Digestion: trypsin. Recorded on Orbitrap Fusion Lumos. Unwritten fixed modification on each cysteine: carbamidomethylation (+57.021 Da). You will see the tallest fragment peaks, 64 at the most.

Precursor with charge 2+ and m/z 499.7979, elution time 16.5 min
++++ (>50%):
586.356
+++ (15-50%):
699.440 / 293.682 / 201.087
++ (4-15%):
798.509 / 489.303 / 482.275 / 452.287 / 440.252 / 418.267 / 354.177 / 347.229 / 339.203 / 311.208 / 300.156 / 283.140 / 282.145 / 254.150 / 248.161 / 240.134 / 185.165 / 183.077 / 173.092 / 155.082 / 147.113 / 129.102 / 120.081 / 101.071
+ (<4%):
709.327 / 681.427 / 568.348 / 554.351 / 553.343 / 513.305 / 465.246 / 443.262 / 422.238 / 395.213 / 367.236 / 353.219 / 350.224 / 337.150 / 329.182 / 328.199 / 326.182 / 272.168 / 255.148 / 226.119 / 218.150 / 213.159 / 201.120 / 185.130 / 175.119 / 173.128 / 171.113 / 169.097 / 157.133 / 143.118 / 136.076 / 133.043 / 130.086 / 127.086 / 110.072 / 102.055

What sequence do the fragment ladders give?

A precursor at m/z 499.7979 with charge 2+ means a neutral mass of 997.581 Da.

y ladder, read from the C-terminal end, beginning with water plus a proton (19.018):
y1 147.113: +128.095 = K
y2 248.161: +101.048 = T
y3 347.229: +99.068 = V
y4 418.267: +71.038 = A
y5 489.303: +71.036 = A
y6 586.356: +97.053 = P
y7 699.440: +113.084 = L/I
y8 798.509: +99.069 = V
Step from the final y ion to the whole peptide (MH+): 200.08 = tentatively A + E, order unknown

Reading from the N-terminal end, the b series starts at a proton (1.007):
b2 201.087: +200.080 = tentatively A + E, order unknown
b3 300.156: +99.069 = V

Together the steps give (200.080 Da)VLPAAVTK, with each open stretch written as its mass. L is written for L/I.

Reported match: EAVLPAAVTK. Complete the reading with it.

EA accounts for the 200.080 gap (calc. 200.080).
The peptide's calculated mass is 997.581 Da.

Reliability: secure, 99%
Fragment assignments: a1 = 102.055, y1-H2O = 129.102, y1-NH3 = 130.086, int AV-CO = 143.118, y1 = 147.113, int PA = 169.097, int AV = 171.113, a2 = 173.092, b2-H2O = 183.077, int VL-CO = 185.165, b2 = 201.087, int VL = 213.159, int PAA = 240.134, y2 = 248.161, b3-H2O = 282.145, y6(2+) = 293.682, b3 = 300.156, int PAAV = 339.203, y3 = 347.229, y7(2+) = 350.224, int LPAA = 353.219, y4 = 418.267, int PAAVT = 440.252, y5 = 489.303, y6-H2O = 568.348, y6 = 586.356, y7-H2O = 681.427, y7 = 699.440, y8 = 798.509